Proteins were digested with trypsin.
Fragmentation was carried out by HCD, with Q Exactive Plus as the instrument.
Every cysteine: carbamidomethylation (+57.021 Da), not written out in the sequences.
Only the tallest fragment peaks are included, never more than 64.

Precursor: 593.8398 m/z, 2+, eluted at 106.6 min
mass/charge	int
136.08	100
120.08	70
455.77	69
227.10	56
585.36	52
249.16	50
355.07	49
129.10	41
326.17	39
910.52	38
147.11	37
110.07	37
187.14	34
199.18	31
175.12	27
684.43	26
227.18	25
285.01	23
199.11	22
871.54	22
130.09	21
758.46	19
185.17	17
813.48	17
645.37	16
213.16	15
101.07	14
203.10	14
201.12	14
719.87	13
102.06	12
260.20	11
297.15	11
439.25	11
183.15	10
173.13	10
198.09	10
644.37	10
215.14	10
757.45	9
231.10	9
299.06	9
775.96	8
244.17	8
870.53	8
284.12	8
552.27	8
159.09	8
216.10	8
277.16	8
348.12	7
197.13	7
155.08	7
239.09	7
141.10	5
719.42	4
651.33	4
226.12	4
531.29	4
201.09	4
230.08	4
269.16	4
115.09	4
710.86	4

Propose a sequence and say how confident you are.
LYPEVPEVLK (near certain)

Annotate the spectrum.
147.11 -> y1 +K, 260.20 -> y2 +L, 585.36 -> y5 +PEV, 684.43 -> y6 +V, 813.48 -> y7 +E, 910.52 -> y8 +P, 455.77 -> y8²⁺, 277.16 -> b2 +LY, 129.10 -> y1-H2O, 130.09 -> y1-NH3, 249.16 -> a2, 326.17 -> PEV internal, 439.25 -> PEVL internal, 552.27 -> PEVPE internal, 651.33 -> PEVPEV internal, 102.06 -> imm(E), 136.08 -> imm(Y)

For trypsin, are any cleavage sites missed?
Missed sites: 0.

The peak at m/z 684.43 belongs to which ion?
Peak m/z 684.43 -> y6: the last 6 residues (VPEVLK), charge 1+.

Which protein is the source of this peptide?
Magnesium-dependent phosphatase 1 (MDP1, Q86V88), residues 47 to 56.